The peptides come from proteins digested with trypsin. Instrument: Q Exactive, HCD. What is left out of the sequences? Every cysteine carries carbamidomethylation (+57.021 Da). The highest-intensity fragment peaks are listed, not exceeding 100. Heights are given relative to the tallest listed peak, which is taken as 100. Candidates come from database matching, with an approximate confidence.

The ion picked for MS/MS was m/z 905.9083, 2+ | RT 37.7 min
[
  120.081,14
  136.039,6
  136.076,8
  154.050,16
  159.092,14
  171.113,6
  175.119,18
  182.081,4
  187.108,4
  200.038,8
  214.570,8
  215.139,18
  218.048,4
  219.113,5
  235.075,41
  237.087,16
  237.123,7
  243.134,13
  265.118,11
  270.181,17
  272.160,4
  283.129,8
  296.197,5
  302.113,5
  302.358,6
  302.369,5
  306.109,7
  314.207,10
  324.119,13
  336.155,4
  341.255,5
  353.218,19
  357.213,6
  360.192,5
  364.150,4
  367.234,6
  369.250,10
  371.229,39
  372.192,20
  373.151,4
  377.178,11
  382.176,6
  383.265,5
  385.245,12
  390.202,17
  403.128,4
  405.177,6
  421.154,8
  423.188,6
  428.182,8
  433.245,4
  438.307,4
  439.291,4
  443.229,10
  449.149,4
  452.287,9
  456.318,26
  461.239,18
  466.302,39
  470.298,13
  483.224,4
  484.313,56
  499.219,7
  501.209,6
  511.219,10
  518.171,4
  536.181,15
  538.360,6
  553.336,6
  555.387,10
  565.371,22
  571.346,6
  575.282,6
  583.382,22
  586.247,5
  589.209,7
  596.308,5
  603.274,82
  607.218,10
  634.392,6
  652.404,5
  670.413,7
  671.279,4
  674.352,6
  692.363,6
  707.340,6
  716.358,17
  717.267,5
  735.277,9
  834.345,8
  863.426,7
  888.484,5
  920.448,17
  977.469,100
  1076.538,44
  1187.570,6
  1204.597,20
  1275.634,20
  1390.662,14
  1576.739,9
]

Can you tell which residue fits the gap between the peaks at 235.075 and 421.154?
Observed difference: 186.079. Matching residue: tryptophan (W). Residue mass: 186.079.

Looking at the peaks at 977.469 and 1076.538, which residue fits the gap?
The residue matching the gap of 99.069 is valine (V), residue mass 99.068.

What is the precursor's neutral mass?
Computed: 1809.802 Da. Method: (m/z − 1.00728) × 2.

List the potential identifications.
SM(+15.99)WDAQVGGFLPESDR
Conf.: almost certain

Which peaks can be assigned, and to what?
120.081: imm F, 159.092: imm W, 175.119: y1+, 235.075: b2+, 302.113: int. WD, 373.151: int. WDA, 377.178: y3+, 421.154: b3+, 449.149: int. M(+15.99)WD, 501.209: int. WDAQ, 518.171: b4-H2O+, 536.181: b4+, 586.247: y5-NH3+, 589.209: b5-H2O+, 603.274: y5+, 607.218: b5+, 671.279: b6-CH4SO+, 716.358: y6+, 717.267: b6-H2O+, 735.277: b6+, 834.345: b7+, 863.426: y7+, 920.448: y8+, 977.469: y9+, 1076.538: y10+, 1187.570: y11-NH3+, 1204.597: y11+, 1275.634: y12+, 1390.662: y13+, 1576.739: y14+

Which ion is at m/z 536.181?
Identity of m/z 536.181: b4+ - the first 4 residues (SMWD), charge 1+.